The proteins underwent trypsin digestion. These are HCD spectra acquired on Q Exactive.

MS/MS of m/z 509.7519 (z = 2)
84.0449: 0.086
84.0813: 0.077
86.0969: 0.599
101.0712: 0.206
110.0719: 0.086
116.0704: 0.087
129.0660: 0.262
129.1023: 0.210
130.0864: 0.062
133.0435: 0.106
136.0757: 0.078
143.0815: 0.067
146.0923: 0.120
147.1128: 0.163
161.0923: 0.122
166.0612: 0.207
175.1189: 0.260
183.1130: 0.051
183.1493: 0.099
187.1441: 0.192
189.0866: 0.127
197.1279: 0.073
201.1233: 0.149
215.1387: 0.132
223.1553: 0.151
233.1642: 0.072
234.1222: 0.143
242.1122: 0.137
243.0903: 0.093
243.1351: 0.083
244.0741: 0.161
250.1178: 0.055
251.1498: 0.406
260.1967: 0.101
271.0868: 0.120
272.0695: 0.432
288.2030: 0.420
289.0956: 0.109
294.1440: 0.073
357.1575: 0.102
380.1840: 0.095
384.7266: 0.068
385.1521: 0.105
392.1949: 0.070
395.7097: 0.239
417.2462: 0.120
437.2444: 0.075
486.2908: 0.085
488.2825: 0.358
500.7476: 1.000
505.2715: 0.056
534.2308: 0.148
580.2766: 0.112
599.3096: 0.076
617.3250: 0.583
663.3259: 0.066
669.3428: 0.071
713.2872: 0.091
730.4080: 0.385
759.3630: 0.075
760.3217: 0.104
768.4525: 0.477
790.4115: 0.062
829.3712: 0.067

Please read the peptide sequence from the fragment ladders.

The 2+ precursor at m/z 509.7519 corresponds to a neutral mass of 1017.489 Da.

The y ions, taken from the C-terminus, build up from water plus a proton (19.018):
y1 175.1189: +156.1011 = R
y2 288.2030: +113.0841 = L/I
y3 417.2462: +129.0432 = E
y4 488.2825: +71.0363 = A
y5 617.3250: +129.0425 = E
y6 730.4080: +113.0830 = L/I
Going from the last y ion to the whole peptide (MH+): 288.09 = a gap that fits C(+57.02) + Q (order open)

These singly charged ions give only part of the sequence: [288.09]LEAELR. I and L are not distinguished.

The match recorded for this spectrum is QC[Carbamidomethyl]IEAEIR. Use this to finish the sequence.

QC[Carbamidomethyl] weighs 288.089, for the gap of 288.09.
Its calculated mass is 1017.491 Da, and the precursor gives 1017.489.

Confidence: near certain, 99%
What each peak is: 84.0449 Imm-E-H2O, 86.0969 Imm-L/I, 101.0712 a(1), 133.0435 Imm-C(cam), 175.1189 y(1), 215.1387 int IE-CO, 243.1351 int IE, 271.0868 b(2)-H2O, 272.0695 b(2)-NH3, 288.2030 y(2), 289.0956 b(2), 385.1521 b(3)-NH3, 417.2462 y(3), 488.2825 y(4), 500.7476 prec-H2O 2+, 599.3096 y(5)-H2O, 617.3250 y(5), 713.2872 b(6)-H2O, 730.4080 y(6)